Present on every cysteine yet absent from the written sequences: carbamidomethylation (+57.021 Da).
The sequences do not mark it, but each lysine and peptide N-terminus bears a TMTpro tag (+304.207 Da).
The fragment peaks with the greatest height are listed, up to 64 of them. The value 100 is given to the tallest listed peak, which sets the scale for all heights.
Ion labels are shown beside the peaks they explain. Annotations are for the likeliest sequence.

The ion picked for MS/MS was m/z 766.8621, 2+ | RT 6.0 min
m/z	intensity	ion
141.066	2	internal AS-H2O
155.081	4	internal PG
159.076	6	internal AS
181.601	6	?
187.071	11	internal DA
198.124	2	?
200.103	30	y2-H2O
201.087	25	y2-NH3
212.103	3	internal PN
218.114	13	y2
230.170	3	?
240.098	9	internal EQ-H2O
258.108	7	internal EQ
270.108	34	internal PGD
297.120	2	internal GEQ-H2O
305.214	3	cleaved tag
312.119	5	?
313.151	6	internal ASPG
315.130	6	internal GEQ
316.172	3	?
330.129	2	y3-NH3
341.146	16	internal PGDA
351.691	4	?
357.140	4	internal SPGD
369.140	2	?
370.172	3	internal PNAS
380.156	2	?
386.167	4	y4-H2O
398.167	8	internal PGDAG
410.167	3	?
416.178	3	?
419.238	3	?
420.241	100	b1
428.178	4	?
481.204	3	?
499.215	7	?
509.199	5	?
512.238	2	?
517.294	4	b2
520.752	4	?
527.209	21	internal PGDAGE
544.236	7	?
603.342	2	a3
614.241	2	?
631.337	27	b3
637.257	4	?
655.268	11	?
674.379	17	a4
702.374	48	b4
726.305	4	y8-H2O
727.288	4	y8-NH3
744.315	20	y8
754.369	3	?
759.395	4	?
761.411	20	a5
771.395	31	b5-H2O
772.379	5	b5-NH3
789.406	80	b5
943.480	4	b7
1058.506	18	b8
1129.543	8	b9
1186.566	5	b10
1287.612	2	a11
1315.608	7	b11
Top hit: DPNASPGDAGEQA, very high, 99%
Modifications: only the fixed ones
Elemental formula: C56[13C]7H98N16[15N]2O26
Theoretical neutral mass: 1531.7075 Da
Intensity explained: 87%
Cleavages seen: 10 of 12
Measured neutral mass: 1531.710 Da
Residues whose order the peaks leave open: P6-G7, Q12-A13

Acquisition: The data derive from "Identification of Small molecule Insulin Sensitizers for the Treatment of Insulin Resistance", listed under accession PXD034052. The sample is from Mus musculus. Reduction, alkylation, SP3 cleanup, trypsin/Lys-C digestion, TMTpro-16plex labelling, pooling, basic pH reverse-phase fractionation (24 fractions, 12 analysed), stage-tip desalting, LC-MS/MS on Orbitrap Eclipse. Recorded for this sample: multiplex: pooled TMTpro-16plex channels of mixed experimental conditions. Protease for the digest: trypsin. For these measurements the instrument was Orbitrap Eclipse and fragmentation was done by HCD.